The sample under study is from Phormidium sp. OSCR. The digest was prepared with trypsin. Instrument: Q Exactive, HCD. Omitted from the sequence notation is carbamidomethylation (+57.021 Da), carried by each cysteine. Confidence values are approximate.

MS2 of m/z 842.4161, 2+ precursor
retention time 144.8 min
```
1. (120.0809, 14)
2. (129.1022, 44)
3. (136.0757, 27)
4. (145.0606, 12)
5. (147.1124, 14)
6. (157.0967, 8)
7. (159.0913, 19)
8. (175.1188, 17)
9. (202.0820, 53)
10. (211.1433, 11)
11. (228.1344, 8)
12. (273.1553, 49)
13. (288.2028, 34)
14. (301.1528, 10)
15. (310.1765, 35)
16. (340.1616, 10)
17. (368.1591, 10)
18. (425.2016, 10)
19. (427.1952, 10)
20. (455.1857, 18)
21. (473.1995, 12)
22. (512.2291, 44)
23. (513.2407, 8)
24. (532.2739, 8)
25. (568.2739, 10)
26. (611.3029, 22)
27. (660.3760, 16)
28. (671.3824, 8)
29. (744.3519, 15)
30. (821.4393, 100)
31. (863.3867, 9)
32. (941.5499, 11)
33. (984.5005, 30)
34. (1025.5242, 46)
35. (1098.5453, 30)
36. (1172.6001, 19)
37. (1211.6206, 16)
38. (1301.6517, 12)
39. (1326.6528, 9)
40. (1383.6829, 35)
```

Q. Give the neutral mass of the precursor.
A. 1682.818 Da, where the mass equals 2 times (m/z − 1.00728).

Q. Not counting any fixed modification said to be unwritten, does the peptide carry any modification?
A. No.

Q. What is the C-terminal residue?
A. That is lysine (K).

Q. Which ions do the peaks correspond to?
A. 147.1124: y_1 +K, 310.1765: y_2 +Y, 425.2016: y_3 +D, 512.2291: y_4 +S, 611.3029: y_5 +V, 821.4393: y_7 +PL, 984.5005: y_8 +Y, 1098.5453: y_9 +N, 1211.6206: y_10 +L, 1326.6528: y_11 +D, 1383.6829: y_12 +G, 145.0606: b_2 +SG, 202.0820: b_3 +G, 301.1528: b_4 +V, 473.1995: b_6 +GD, 863.3867: b_9 +LNY, 1172.6001: b_12 +PLV, 129.1022: y_1-H2O, 340.1616: b_5-H2O, 455.1857: b_6-H2O, 568.2739: b_7-H2O, 273.1553: a_4, 157.0967: internal GV, 211.1433: internal PL, 228.1344: internal LN, 136.0757: imm(Y)

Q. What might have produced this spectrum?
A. SGGVGDLNYPLVSDYK
Confidence: very high, 99%
Other possibilities: none in contention

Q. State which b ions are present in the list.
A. b2, b3, b4, b6, b9 and b12.

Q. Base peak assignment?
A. m/z 821.4393 is labelled y_7, which refers to the last 7 residues (PLVSDYK), charge 1+.